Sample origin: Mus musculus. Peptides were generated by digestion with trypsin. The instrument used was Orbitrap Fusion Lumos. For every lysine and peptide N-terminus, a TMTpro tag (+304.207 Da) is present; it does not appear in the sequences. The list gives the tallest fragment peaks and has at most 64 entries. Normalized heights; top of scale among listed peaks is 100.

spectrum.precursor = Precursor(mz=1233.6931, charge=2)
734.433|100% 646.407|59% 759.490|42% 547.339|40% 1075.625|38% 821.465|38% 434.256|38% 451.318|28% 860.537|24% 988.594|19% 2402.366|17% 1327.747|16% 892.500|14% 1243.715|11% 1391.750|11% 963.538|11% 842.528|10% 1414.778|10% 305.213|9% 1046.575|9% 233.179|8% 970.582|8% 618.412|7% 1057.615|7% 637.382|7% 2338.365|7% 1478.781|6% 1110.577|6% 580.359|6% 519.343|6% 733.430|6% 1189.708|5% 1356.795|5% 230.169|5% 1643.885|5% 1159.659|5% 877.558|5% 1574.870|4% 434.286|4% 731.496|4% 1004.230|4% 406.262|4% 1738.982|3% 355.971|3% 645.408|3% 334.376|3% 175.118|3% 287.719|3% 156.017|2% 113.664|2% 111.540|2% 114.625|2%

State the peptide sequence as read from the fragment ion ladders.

Neutral mass 2465.372 Da (precursor m/z 1233.6931, 2+).

y series, read from the C-terminus, beginning at water plus a proton (19.018):
y1 451.318: +432.300 = K(+304.21)
y2 580.359: +129.041 = E
y3 637.382: +57.023 = G
y4 734.433: +97.051 = P
y5 821.465: +87.032 = S
y6 892.500: +71.035 = A
y7 963.538: +71.038 = A
y8 1110.577: +147.039 = M(+15.99)
y? 1391.750: +281.173 = an unresolved gap
y? 1478.781: +87.031 = S
Gap between the last y ion and the whole peptide (MH+): 987.60 = an unresolved gap

b-ion ladder, read starting at the N-terminus, from a single proton (1.007):
b1 434.256: +433.249 = E with the terminal +304.21
b2 547.339: +113.083 = L/I
b3 646.407: +99.068 = V
b4 759.490: +113.083 = L/I
b5 860.537: +101.047 = T
b6 988.594: +128.057 = Q
b7 1075.625: +87.031 = S
b9 1243.715: +168.090 = a gap (could be A + P, in either order)
b10 1356.795: +113.080 = L/I
b12 1574.870: +218.075 = a gap (could be A + M(+15.99), or M + S, in either order)

Putting the steps together: ELVLTQS[168.090]LM(+15.99)AASPGEK. This is not a full sequence. L stands for leucine or isoleucine, which have the same mass.

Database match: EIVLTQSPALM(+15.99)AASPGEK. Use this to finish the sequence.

Gap 168.090 -> PA (168.090)
Total: 2465.370 Da calculated, 2465.372 Da from the precursor.

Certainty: secure
Labelled peaks: 305.213 (intact tag) | 406.262 (a1) | 434.256 (b1) | 451.318 (y1) | 519.343 (a2) | 547.339 (b2) | 580.359 (y2) | 618.412 (a3) | 637.382 (y3) | 646.407 (b3) | 731.496 (a4) | 734.433 (y4) | 759.490 (b4) | 821.465 (y5) | 842.528 (b5-H2O) | 860.537 (b5) | 892.500 (y6) | 963.538 (y7) | 970.582 (b6-H2O) | 988.594 (b6) | 1046.575 (y8-CH4SO) | 1057.615 (b7-H2O) | 1075.625 (b7) | 1110.577 (y8) | 1159.659 (y9-CH4SO) | 1243.715 (b9) | 1327.747 (y11-CH4SO) | 1356.795 (b10) | 1391.750 (y11) | 1414.778 (y12-CH4SO) | 1478.781 (y12) | 1574.870 (b12) | 1643.885 (y14-CH4SO)